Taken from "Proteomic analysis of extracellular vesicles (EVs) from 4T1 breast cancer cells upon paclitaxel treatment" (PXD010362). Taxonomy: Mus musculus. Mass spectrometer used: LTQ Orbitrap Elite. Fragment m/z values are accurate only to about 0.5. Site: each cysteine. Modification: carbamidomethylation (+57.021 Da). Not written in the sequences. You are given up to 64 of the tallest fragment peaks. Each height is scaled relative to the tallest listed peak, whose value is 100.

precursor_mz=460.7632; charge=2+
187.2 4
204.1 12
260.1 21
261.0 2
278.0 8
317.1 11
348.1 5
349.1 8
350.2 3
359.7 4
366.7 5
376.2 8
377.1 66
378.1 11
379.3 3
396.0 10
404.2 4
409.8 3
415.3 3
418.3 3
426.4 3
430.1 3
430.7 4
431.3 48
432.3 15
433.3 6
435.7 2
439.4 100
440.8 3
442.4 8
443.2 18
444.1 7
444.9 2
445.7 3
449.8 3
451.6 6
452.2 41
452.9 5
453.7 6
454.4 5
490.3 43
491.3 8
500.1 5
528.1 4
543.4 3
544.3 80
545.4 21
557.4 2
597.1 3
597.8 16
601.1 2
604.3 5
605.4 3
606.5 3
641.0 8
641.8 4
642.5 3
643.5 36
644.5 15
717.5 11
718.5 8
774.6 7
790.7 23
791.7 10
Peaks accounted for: no ion series assigned
Assignment: not identified
Measured neutral mass: 919.512 Da